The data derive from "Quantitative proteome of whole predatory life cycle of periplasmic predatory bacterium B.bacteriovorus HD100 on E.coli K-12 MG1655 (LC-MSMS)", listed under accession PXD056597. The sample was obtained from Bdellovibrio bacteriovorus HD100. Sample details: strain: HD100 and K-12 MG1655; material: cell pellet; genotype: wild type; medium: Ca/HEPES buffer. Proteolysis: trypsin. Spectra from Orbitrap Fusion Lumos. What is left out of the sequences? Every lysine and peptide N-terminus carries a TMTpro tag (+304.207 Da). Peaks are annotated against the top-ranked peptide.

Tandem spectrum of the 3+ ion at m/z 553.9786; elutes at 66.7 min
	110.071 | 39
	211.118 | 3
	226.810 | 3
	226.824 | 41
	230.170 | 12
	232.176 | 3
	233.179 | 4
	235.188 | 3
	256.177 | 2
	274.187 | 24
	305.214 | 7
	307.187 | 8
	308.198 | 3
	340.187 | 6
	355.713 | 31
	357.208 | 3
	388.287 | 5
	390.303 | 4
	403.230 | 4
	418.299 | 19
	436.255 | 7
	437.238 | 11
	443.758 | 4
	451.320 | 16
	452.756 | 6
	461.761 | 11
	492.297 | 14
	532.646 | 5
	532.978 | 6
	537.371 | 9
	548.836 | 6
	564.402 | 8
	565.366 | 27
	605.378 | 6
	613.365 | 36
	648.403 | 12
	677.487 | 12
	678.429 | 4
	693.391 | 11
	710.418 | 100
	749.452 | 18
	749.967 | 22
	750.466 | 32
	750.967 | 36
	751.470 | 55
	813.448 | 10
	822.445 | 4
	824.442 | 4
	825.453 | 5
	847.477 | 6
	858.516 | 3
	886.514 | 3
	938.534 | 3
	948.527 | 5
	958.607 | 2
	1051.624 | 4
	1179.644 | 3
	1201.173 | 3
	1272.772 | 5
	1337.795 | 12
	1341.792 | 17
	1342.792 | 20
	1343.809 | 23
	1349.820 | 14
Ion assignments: 274.187 y2 +VR | 403.230 y3 +E | 613.365 y5 +PL | 307.187 y5(2+) | 710.418 y6 +P | 355.713 y6(2+) | 847.477 y7 +H | 948.527 y8 +T | 418.299 b1 +L | 565.366 b2 +F | 813.448 b4 +M[+15.9949]T | 256.177 y2-H2O | 693.391 y6-NH3 | 648.403 b3-CH4SO | 749.452 b4-CH4SO | 886.514 b5-CH4SO | 390.303 a1 | 537.371 a2 | 532.646 parent-CH4SO(3+) | 308.198 PPL internal | 340.187 PLE internal | 437.238 PPLE internal | 110.071 imm. H | 305.214 intact tag | 532.978 parent-CH4SO(3+) 13C
Best candidate: LFM[+15.9949]THPPLEVR
P(correct): 99%
Error: +0.0 ppm | Share of listed intensity explained: 48% | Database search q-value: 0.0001 | Protein match: Protease HtpX homolog (htpX, Q6MNG9) | Position in protein: 279-289